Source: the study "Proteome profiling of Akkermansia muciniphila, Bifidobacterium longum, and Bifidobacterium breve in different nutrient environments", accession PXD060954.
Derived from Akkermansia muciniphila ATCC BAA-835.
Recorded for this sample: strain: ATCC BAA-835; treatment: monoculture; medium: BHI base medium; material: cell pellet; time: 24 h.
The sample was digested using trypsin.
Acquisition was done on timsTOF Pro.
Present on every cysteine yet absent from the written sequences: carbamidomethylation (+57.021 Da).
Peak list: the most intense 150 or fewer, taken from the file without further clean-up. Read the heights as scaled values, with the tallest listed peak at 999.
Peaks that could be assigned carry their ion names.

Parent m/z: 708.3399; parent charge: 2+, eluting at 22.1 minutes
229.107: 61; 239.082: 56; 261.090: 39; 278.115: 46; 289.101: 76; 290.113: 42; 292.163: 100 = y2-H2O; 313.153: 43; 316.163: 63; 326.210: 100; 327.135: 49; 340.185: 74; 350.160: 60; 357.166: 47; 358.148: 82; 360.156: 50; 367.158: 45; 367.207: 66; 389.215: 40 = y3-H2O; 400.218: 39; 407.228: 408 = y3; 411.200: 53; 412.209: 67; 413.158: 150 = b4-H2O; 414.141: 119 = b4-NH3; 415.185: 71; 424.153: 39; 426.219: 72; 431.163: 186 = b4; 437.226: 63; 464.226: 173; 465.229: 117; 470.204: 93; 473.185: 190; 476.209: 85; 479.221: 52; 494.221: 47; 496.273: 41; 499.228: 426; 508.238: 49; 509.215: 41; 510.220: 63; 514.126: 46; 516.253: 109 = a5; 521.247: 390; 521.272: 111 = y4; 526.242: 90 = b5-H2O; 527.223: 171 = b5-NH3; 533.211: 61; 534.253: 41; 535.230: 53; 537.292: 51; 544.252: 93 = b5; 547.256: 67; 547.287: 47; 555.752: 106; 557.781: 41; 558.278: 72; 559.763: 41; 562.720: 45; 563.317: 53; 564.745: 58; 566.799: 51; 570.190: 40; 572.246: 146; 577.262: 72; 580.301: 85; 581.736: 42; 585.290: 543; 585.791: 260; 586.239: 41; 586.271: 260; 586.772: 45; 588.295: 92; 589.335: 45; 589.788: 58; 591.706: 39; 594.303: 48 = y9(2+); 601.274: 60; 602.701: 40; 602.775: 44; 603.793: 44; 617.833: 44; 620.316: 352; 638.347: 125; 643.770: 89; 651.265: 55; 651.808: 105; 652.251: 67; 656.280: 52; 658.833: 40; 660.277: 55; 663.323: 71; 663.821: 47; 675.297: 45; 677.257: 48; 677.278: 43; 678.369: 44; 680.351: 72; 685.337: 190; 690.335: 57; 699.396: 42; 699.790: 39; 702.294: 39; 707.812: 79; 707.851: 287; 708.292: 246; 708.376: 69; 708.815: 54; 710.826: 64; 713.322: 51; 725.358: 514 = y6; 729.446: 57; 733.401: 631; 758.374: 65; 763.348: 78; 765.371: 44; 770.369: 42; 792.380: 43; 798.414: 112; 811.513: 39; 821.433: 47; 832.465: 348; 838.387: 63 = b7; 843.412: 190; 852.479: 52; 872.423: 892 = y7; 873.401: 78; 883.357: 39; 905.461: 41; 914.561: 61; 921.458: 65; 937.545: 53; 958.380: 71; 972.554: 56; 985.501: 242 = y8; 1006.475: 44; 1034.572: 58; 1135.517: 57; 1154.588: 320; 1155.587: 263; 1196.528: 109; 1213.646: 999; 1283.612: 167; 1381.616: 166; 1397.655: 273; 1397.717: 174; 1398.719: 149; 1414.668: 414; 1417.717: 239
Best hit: GGNW[Oxidation]LFFGNPYK - 85%; alternatively something unlisted - 15%
Mods: oxidation on W4
Precursor mass error: -1.2 ppm
Intensity explained: 19%
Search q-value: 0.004
Protein match: assimilatory sulfite reductase (NADPH) (Amuc_0631, B2UPJ1)
Organism: Akkermansia muciniphila
Residues whose order the peaks leave open: G1-N3, P10-K12